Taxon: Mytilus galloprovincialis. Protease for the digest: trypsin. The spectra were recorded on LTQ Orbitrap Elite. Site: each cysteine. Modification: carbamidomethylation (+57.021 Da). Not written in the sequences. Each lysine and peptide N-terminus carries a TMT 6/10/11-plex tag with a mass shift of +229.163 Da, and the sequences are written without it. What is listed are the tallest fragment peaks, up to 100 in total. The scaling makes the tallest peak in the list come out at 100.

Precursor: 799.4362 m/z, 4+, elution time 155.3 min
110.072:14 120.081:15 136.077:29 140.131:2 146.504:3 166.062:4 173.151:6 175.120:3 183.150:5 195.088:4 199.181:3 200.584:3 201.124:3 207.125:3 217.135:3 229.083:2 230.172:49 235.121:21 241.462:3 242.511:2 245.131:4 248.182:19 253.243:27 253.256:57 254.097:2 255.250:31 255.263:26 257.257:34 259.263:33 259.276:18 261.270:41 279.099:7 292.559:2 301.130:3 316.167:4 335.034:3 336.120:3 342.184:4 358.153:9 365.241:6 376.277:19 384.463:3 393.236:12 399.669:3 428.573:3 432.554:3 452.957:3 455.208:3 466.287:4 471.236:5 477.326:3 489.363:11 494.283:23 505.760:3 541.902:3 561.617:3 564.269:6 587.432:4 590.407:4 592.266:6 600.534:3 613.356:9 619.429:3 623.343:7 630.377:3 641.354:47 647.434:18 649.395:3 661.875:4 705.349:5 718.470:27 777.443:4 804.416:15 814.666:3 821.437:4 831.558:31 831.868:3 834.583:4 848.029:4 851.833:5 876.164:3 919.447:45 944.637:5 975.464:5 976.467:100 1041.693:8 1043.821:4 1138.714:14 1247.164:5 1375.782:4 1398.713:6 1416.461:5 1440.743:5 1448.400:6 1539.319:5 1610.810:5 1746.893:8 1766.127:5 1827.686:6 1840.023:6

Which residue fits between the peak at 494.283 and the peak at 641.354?
A residue mass of 147.068, that of phenylalanine (F), matches the observed gap of 147.071.

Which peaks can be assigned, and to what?
376.277: y(1) +K; 489.363: y(2) +I; 590.407: y(3) +T; 647.434: y(4) +G; 718.470: y(5) +A; 831.558: y(6) +L; 944.637: y(7) +I; 1138.714: y(9) +GH; 393.236: b(1) +Y; 494.283: b(2) +T; 641.354: b(3) +F; 804.416: b(4) +Y; 919.447: b(5) +D; 976.467: b(6) +G; 623.343: b(3)-H2O; 365.241: a(1); 466.287: a(2); 613.356: a(3); 195.088: internal-GH; 207.125: internal-PH-CO; 217.135: internal-PF-CO; 235.121: internal-PH; 245.131: internal-PF; 279.099: internal-YD; 301.130: internal-HY; 316.167: internal-PFA; 336.120: internal-YDG; 342.184: internal-PPF; 358.153: internal-HYG; 455.208: internal-PHYG; 471.236: internal-YGHI; 592.266: internal-PHYGH; 705.349: internal-PHYGHI; 110.072: imm H; 120.081: imm F; 136.077: imm Y; 230.172: cleaved tag

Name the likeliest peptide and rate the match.
  YTFYDGPPFATGLPHYGHILAGTIK	99%